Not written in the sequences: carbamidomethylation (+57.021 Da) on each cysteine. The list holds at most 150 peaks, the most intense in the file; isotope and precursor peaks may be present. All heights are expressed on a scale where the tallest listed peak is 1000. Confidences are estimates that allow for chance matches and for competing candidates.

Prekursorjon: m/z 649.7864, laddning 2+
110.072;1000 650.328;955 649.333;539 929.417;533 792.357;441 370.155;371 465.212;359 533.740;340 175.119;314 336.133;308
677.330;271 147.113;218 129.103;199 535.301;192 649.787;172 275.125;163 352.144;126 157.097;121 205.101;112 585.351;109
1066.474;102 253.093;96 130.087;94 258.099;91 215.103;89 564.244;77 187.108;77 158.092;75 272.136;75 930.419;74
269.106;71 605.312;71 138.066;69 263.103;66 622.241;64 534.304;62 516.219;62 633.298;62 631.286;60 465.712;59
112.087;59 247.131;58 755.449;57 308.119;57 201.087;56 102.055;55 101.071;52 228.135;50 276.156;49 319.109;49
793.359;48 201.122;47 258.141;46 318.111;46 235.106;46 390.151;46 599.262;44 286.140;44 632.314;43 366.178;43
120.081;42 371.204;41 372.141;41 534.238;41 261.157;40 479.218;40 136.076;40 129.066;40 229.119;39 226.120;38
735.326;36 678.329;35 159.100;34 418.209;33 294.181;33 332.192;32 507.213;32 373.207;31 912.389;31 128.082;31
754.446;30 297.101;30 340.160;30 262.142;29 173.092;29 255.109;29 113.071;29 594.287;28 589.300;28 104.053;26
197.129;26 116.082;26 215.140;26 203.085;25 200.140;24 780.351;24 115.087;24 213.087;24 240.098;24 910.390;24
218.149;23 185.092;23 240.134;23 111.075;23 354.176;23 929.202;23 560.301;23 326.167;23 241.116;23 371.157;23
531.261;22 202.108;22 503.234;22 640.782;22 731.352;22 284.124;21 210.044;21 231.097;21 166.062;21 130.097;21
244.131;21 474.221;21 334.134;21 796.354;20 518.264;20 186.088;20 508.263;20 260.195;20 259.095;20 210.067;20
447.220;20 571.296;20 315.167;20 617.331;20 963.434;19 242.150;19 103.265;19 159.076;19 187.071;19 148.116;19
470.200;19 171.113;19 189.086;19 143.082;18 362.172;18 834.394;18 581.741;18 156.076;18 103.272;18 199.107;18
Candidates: none found

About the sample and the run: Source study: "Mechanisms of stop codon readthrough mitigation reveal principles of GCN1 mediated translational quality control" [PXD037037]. The study's record names Caenorhabditis elegans and Homo sapiens. Cleaved with trypsin. Spectra from Q Exactive HF, fragmentation method HCD.